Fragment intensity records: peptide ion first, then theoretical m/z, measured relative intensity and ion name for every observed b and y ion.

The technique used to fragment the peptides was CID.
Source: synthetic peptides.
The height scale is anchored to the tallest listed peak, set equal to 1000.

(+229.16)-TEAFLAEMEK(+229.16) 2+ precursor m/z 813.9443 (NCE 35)
331.218 / 70 "b1"
376.276 / 430 "y1"
460.260 / 140 "b2"
475.265 / 20 "y6^2+"
505.318 / 140 "y2"
531.298 / 150 "b3"
548.799 / 30 "y7^2+"
584.318 / 40 "y8^2+"
636.359 / 210 "y3"
648.839 / 40 "y9^2+"
678.366 / 300 "b4"
765.401 / 220 "y4"
791.450 / 1000 "b5"
836.439 / 230 "y5"
862.487 / 170 "b6"
949.523 / 190 "y6"
991.530 / 180 "b7"
1096.591 / 170 "y7"
1122.570 / 100 "b8"
1167.628 / 140 "y8"
1251.613 / 210 "b9"
1296.671 / 70 "y9"

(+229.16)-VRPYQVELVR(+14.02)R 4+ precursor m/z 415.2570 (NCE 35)
173.121 / 30 "y2^2+"
175.119 / 300 "y1"
222.656 / 50 "y3^2+"
229.482 / 30 "y5^3+"
243.174 / 260 "b2^2+"
262.505 / 30 "y6^3+"
279.198 / 770 "y4^2+"
329.239 / 150 "b1"
343.719 / 90 "y5^2+"
345.236 / 70 "y2"
359.545 / 40 "y8^3+"
373.232 / 70 "b4^2+"
391.896 / 130 "y9^3+"
393.253 / 320 "y6^2+"
437.261 / 320 "b5^2+"
444.304 / 110 "y3"
457.283 / 230 "y7^2+"
485.340 / 50 "b2"
486.795 / 380 "b6^2+"
495.303 / 870 "b10^3+"
538.814 / 130 "y8^2+"
551.316 / 1000 "b7^2+"
557.388 / 40 "y4"
587.341 / 260 "y9^2+"
607.858 / 240 "b8^2+"
657.393 / 230 "b9^2+"
665.391 / 30 "y10^2+"
686.431 / 20 "y5"
873.514 / 20 "b5"
972.583 / 10 "b6"
1101.625 / 10 "b7"

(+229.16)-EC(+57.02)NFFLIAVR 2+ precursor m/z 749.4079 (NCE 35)
274.187 / 20 "y2"
345.224 / 100 "y3"
359.213 / 220 "b1"
359.734 / 30 "y6^2+"
458.309 / 100 "y4"
490.290 / 20 "y8^2+"
519.243 / 110 "b2"
571.393 / 120 "y5"
633.286 / 270 "b3"
718.461 / 210 "y6"
780.355 / 530 "b4"
865.529 / 160 "y7"
927.423 / 780 "b5"
979.572 / 190 "y8"
1040.507 / 1000 "b6"
1139.603 / 520 "y9"
1153.591 / 470 "b7"
1224.628 / 450 "b8"
1323.697 / 290 "b9"

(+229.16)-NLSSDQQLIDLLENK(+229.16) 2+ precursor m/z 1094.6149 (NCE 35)
344.213 / 120 "b1"
376.276 / 150 "y1"
457.297 / 170 "b2"
490.319 / 280 "y2"
544.329 / 100 "b3"
619.361 / 210 "y3"
631.361 / 80 "b4"
657.895 / 20 "y9^2+"
732.445 / 210 "y4"
746.388 / 1000 "b5"
779.438 / 20 "y11^2+"
822.954 / 20 "y12^2+"
845.529 / 800 "y5"
866.470 / 30 "y13^2+"
874.447 / 180 "b6"
923.012 / 20 "y14^2+"
960.556 / 860 "y6"
1002.505 / 300 "b7"
1073.640 / 390 "y7"
1115.589 / 230 "b8"
1186.724 / 140 "y8"
1228.673 / 210 "b9"
1314.783 / 50 "y9"
1343.700 / 450 "b10"
1442.842 / 180 "y10"
1456.785 / 100 "b11"
1557.869 / 30 "y11"
1569.869 / 50 "b12"
1644.901 / 60 "y12"
1698.911 / 40 "b13"
1731.933 / 40 "y13"
1812.954 / 30 "b14"
1845.017 / 20 "y14"

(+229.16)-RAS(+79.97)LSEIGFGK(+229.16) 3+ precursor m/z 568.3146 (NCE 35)
217.152 / 10 "y2^2+"
229.158 / 20 "b2^2+"
290.686 / 10 "y3^2+"
312.657 / 40 "b3^2+"
319.197 / 20 "y4^2+"
369.199 / 30 "b4^2+"
375.739 / 20 "y5^2+"
376.276 / 210 "y1"
386.271 / 20 "b1"
412.715 / 40 "b5^2+"
433.297 / 370 "y2"
440.260 / 40 "y6^2+"
457.308 / 50 "b2"
477.236 / 360 "b6^2+"
483.777 / 20 "y7^2+"
533.778 / 760 "b7^2+"
540.319 / 1000 "y8^2+"
562.289 / 200 "b8^2+"
580.366 / 220 "y3"
624.307 / 40 "b3"
635.823 / 350 "b9^2+"
637.387 / 760 "y4"
659.336 / 20 "y10^2+"
664.334 / 110 "b10^2+"
737.391 / 70 "b4"
750.471 / 290 "y5"
879.514 / 100 "y6"
953.465 / 10 "b6"
966.546 / 50 "y7"
1079.630 / 20 "y8"

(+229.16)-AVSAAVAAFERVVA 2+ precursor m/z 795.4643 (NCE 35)
301.207 / 100 "b1"
400.276 / 120 "b2"
444.293 / 80 "y4"
487.308 / 70 "b3"
516.795 / 10 "y10^2+"
552.314 / 20 "y11^2+"
558.345 / 110 "b4"
573.336 / 10 "y5"
595.830 / 40 "y12^2+"
629.382 / 210 "b5"
645.364 / 50 "y13^2+"
651.872 / 300 "b11^2+"
701.406 / 270 "b12^2+"
720.404 / 110 "y6"
728.450 / 300 "b6"
750.940 / 1000 "b13^2+"
799.488 / 40 "b7"
862.478 / 120 "y8"
870.525 / 110 "b8"
961.547 / 110 "y9"
1017.593 / 50 "b9"
1032.584 / 130 "y10"
1103.621 / 70 "y11"
1146.636 / 60 "b10"
1190.653 / 150 "y12"
1289.721 / 100 "y13"

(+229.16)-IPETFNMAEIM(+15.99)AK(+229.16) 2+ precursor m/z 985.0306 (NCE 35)
343.254 / 620 "b1"
376.276 / 130 "y1"
440.307 / 10 "b2"
447.313 / 130 "y2"
569.350 / 170 "b3"
594.348 / 130 "y3"
650.336 / 20 "y9^2+"
670.397 / 60 "b4"
707.432 / 140 "y4"
817.466 / 60 "b5"
836.475 / 110 "y5"
907.512 / 190 "y6"
931.509 / 130 "b6"
1038.552 / 60 "y7"
1062.549 / 80 "b7"
1133.586 / 70 "b8"
1152.595 / 80 "y8"
1262.629 / 170 "b9"
1299.664 / 60 "y9"
1375.713 / 120 "b10"
1400.712 / 100 "y10"
1522.748 / 30 "b11"
1529.754 / 40 "y11"
1593.785 / 50 "b12"
1626.807 / 1000 "y12"

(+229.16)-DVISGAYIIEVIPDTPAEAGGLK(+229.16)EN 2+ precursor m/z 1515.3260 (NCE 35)
444.266 / 20 "b2"
557.350 / 60 "b3"
619.361 / 20 "y3"
644.382 / 50 "b4"
701.403 / 70 "b5"
732.445 / 10 "y4"
772.440 / 210 "b6"
789.467 / 20 "y5"
846.488 / 70 "y6"
917.525 / 90 "y7"
934.994 / 20 "y16^2+"
935.504 / 380 "b7"
1046.568 / 20 "y8"
1048.588 / 510 "b8"
1117.605 / 30 "y9"
1161.672 / 410 "b9"
1214.658 / 180 "y10"
1290.714 / 570 "b10"
1315.706 / 340 "y11"
1384.778 / 20 "b23^2+"
1389.783 / 1000 "b11"
1430.732 / 50 "y12"
1449.299 / 60 "b24^2+"
1502.867 / 50 "b12"
1527.785 / 310 "y13"
1640.869 / 210 "y14"
1714.946 / 100 "b14"
1739.938 / 70 "y15"
1815.994 / 30 "b15"
1868.980 / 70 "y16"
1982.064 / 70 "y17"

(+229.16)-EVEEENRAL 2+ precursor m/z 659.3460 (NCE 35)
203.139 / 10 "y2"
237.145 / 10 "y4^2+"
359.240 / 220 "y3"
366.188 / 10 "y6^2+"
430.709 / 40 "y7^2+"
458.281 / 170 "b2"
473.283 / 600 "y4"
558.280 / 500 "b7^2+"
587.324 / 360 "b3"
593.799 / 240 "b8^2+"
602.326 / 1000 "y5"
716.366 / 400 "b4"
731.368 / 220 "y6"
845.409 / 680 "b5"
860.411 / 130 "y7"
959.452 / 330 "b6"

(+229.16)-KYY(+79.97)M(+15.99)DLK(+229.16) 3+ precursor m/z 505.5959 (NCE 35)
358.265 / 20 "b1"
376.276 / 1000 "y1"
382.683 / 100 "b3^2+"
456.200 / 350 "b4^2+"
489.360 / 270 "y2"
497.730 / 180 "y5^2+"
513.714 / 370 "b5^2+"
521.328 / 160 "b2"
570.256 / 700 "b6^2+"
579.261 / 10 "y6^2+"
604.387 / 280 "y3"
751.422 / 10 "y4"
764.358 / 130 "b3"
911.394 / 10 "b4"
1026.421 / 30 "b5"

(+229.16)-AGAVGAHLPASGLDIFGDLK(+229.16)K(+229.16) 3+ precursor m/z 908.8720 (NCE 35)
301.207 / 20 "b1"
358.229 / 80 "b2"
367.270 / 20 "y2^2+"
376.276 / 180 "y1"
397.230 / 130 "b7^2+"
423.812 / 380 "y3^2+"
429.266 / 180 "b3"
453.772 / 80 "b8^2+"
481.326 / 50 "y4^2+"
502.298 / 20 "b9^2+"
509.837 / 50 "y5^2+"
528.334 / 180 "b4"
537.817 / 30 "b10^2+"
581.333 / 10 "b11^2+"
583.371 / 80 "y6^2+"
585.356 / 160 "b5"
609.843 / 60 "b12^2+"
639.913 / 530 "y7^2+"
656.393 / 380 "b6"
666.385 / 80 "b13^2+"
697.426 / 60 "y8^2+"
723.899 / 390 "b14^2+"
733.534 / 100 "y2"
753.968 / 60 "y9^2+"
780.441 / 240 "b15^2+"
782.479 / 150 "y10^2+"
793.452 / 1000 "b7"
825.995 / 150 "y11^2+"
846.618 / 410 "y3"
853.975 / 100 "b16^2+"
861.514 / 90 "y12^2+"
882.486 / 80 "b17^2+"
910.040 / 10 "y13^2+"
939.999 / 110 "b18^2+"
961.645 / 100 "y4"
966.582 / 220 "y14^2+"
996.541 / 70 "b19^2+"
1003.589 / 20 "b9"
1018.666 / 360 "y5"
1035.112 / 220 "y15^2+"
1070.630 / 100 "y16^2+"
1074.626 / 80 "b10"
1099.141 / 240 "y17^2+"
1148.675 / 130 "y18^2+"
1161.658 / 40 "b11"
1165.734 / 400 "y6"
1175.170 / 250 "b20^2+"
1184.194 / 60 "y19^2+"
1212.704 / 130 "y20^2+"
1218.679 / 30 "b12"
1278.819 / 190 "y7"
1331.763 / 20 "b13"
1393.846 / 120 "y8"
1446.790 / 180 "b14"
1506.930 / 20 "y9"
1559.874 / 10 "b15"
1563.951 / 40 "y10"
1650.983 / 40 "y11"
1722.020 / 30 "y12"
1763.964 / 10 "b17"
1819.073 / 140 "y13"
1878.991 / 100 "b18"
1932.157 / 10 "y14"